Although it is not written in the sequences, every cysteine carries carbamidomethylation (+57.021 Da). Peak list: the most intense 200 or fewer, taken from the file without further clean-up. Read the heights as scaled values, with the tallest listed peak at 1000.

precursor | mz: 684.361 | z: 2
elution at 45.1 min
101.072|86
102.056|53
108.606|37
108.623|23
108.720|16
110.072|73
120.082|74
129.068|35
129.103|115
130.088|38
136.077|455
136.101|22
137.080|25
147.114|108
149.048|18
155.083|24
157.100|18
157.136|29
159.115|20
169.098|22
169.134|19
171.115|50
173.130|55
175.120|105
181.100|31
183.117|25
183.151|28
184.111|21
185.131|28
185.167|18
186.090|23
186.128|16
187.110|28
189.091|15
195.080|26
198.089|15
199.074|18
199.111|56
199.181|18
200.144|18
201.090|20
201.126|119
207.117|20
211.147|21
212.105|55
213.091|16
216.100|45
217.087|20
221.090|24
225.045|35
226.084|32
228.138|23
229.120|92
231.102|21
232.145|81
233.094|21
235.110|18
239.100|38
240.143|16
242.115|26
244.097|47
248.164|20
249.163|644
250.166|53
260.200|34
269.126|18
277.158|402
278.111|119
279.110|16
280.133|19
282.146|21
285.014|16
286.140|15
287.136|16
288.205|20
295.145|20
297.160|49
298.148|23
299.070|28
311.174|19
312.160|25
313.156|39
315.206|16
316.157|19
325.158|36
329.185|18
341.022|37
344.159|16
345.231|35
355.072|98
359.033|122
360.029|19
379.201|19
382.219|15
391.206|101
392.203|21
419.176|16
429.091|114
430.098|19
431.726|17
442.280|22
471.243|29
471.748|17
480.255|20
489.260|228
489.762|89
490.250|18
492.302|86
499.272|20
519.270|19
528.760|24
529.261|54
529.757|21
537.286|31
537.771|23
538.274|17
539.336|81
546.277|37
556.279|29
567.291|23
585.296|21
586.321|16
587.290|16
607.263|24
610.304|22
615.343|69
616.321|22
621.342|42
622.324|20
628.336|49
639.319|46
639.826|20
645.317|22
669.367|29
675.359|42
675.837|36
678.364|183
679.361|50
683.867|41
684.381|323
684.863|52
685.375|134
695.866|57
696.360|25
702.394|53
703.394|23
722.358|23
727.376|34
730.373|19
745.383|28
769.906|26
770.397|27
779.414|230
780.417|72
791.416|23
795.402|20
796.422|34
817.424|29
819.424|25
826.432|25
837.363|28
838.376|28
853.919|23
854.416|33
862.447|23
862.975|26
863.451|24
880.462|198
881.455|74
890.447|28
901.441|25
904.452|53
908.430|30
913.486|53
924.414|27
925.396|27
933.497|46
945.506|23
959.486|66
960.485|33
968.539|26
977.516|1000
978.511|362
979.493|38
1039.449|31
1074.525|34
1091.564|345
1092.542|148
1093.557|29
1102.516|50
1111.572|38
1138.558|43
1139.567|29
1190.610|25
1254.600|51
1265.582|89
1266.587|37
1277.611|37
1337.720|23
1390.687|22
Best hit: IYNPTTGEFLGR, 0.99
Modified residues: none
Monoisotopic mass: 1366.6881 Da
Intensity explained: 48%
Backbone bonds with an ion: 10 of 11
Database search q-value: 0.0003
Protein: Sodium/potassium-transporting ATPase subunit beta-3 (ATP1B3, P54709)
Protein positions: 20-31
Organism: Homo sapiens
Precursor neutral mass: 1366.707 Da
Labelled peaks:
imm(E)	102.056
imm(F)	120.082
imm(Y)	136.077
imm(Y) isotope	137.080
internal LG	171.115
y1	175.120
internal PT-H2O	181.100
internal NP-CO	184.111
internal PT	199.111
internal NP	212.105
y2	232.145
a2	249.163
a2 isotope	250.166
b2	277.158
internal NPT-H2O	295.145
internal NPT	313.156
y3	345.231
b3	391.206
y8-H2O++	431.726
y9-H2O++	480.255
y9++	489.260
y9++ isotope	489.762
y4	492.302
y10-H2O++	537.286
y10-NH3++	537.771
y10-NH3++ isotope	538.274
y10++	546.277
y5	621.342
parent-H2O++	675.359
parent-NH3++	675.837
y6	678.364
y7	779.414
y7 isotope	780.417
y8-H2O	862.447
y8-H2O isotope	863.451
y8	880.462
y9	977.516
y9 isotope	978.511
y10-NH3	1074.525
y10	1091.564

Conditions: The sample was taken from Homo sapiens. The sample: strain: HK-2; material: cells. Protease: trypsin. The spectra come from Q Exactive, and fragmentation was by HCD.